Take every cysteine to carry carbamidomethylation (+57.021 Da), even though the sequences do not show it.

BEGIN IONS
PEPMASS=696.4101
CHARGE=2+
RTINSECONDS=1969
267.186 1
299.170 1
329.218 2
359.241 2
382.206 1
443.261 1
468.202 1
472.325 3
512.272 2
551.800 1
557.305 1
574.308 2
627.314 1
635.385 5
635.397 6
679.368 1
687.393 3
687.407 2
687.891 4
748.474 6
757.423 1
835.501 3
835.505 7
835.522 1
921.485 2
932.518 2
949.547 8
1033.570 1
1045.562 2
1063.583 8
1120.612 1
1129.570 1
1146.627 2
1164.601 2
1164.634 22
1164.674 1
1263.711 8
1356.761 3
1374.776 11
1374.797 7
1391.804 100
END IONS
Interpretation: KVTNNSLYIAIR [very strong, 99%]
Molecular formula: C62H106N18O18
Calculated mass: 1390.7932 Da
Mass error: +8.9 ppm
Intensity explained: 78%
Backbone bonds with an ion: 9 of 11
Source protein: UDP-N-acetylmuramoyl-L-alanyl-D-glutamate--2,6-diaminopimelate ligase (murE, A0A3M7LD83)
Location: 32-43
Taxon: Chryseobacterium nematophagum
Neutral mass: 1390.806 Da
Explained peaks:
- 329.218: b3+
- 359.241: y3+
- 443.261: b4+
- 472.325: y4+
- 557.305: b5+
- 574.308: y10-NH3++
- 627.314: b6-NH3+
- 635.385: y5+
- 687.393: parent-H2O++
- 687.891: parent-NH3++
- 748.474: y6+
- 757.423: b7+
- 835.505: y7+
- 932.518: y8-NH3+
- 949.547: y8+
- 1033.570: b9+
- 1063.583: y9+
- 1146.627: y10-H2O+
- 1164.634: y10+
- 1263.711: y11+
- 1391.804: parent+

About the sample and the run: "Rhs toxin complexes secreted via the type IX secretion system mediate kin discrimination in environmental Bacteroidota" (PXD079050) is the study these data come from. The sample analysed here came from Chryseobacterium nematophagum. Sample details: material: culture supernatant (secreted proteins); time: overnight culture; extract: TCA precipitation. The protein sample was treated with trypsin for digestion. Source instrument: timsTOF HT.